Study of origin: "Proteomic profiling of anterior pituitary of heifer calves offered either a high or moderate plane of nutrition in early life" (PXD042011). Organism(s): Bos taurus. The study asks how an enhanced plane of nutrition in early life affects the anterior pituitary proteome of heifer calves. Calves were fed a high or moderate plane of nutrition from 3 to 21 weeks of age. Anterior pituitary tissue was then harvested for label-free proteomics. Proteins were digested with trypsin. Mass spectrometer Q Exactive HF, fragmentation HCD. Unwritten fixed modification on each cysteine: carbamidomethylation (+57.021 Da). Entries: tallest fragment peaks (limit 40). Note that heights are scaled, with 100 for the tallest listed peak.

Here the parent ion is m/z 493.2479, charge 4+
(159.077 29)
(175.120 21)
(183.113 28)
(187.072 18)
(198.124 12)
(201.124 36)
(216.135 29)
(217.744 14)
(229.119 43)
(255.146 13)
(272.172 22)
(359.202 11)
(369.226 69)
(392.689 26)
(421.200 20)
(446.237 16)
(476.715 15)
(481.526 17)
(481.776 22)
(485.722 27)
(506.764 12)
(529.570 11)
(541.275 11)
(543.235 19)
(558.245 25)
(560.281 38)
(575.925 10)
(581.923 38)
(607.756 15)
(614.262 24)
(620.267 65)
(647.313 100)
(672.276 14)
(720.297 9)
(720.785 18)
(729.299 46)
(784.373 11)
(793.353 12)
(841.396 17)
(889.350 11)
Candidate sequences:
#1 TRRPKEEDATSGTGDPPR: 90%
Molecular formula: C79H132N28O31; Theoretical neutral mass: 1968.9613 Da; Precursor mass error: +0.6 ppm; Cleavages seen: 5 of 17; Source protein: Ubiquitin carboxyl-terminal hydrolase (USP5, F1N3P2); Residues: 76-93; Precursor neutral mass: 1968.962 Da; Residues whose order the peaks leave open: T1-D8, A9-T13, G14-D15
Interpreted peaks: y1 175.120 | y2-NH3 255.146 | y2 272.172 | y3 369.226 | b8++ 506.764 | y5 541.275 | b16-NH3++ 841.396
Likely co-fragmented peptide: IDASKNEEDEGHSNSSPR (4+), giving b2 229.119 | y3 359.202 | y4 446.237 | y5 560.281 | y6 647.313 | y7 784.373